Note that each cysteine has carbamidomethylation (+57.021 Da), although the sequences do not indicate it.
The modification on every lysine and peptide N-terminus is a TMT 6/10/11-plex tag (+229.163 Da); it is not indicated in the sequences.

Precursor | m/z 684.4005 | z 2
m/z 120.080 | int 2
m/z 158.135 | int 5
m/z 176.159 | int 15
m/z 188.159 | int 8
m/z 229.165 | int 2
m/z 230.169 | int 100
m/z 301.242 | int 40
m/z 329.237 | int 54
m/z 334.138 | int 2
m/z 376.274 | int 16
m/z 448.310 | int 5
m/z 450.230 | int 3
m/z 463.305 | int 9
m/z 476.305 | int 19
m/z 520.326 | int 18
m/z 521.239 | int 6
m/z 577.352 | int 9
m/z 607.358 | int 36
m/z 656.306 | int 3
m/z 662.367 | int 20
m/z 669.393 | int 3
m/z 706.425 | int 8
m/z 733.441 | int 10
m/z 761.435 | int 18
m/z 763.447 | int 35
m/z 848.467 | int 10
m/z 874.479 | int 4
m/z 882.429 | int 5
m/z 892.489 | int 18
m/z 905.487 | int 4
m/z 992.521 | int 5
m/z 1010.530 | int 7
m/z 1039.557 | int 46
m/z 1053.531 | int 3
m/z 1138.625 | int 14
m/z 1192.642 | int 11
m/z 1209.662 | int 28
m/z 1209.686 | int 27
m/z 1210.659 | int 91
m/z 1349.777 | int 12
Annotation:
- 376.274: y1 +K
- 463.305: y2 +S
- 520.326: y3 +G
- 607.358: y4 +S
- 706.425: y5 +V
- 763.447: y6 +G
- 892.489: y7 +E
- 1039.557: y8 +F
- 329.237: b1 +V
- 476.305: b2 +F
- 662.367: b4 +EG
- 761.435: b5 +V
- 848.467: b6 +S
- 905.487: b7 +G
- 992.521: b8 +S
- 874.479: y7-H2O
- 301.242: a1
- 448.310: a2
- 577.352: a3
- 733.441: a5
- 334.138: FEG internal
- 120.080: F immonium
- 230.169: intact tag
Candidates, best first:
- VFEGVSGSK | firm
Chemical formula: C56[13C]8H104N12[15N]2O18
Mass error: +0.2 ppm
Intensity explained: 67%
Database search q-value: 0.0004
From protein: trans-L-3-hydroxyproline dehydratase (NEMVEDRAFT_v1g230391, A7SKB9)
Residues: 277-285
Order taken from the database: none

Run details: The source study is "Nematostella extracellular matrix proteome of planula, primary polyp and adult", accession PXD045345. Sample: Nematostella vectensis. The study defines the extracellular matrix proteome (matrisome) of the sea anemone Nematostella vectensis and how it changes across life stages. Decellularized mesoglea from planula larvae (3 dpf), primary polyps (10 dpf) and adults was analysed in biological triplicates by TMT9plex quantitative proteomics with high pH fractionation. Sample conditions: material: decellularized mesoglea (extracellular matrix). Protease for the digest: trypsin. Spectrometer: Q Exactive.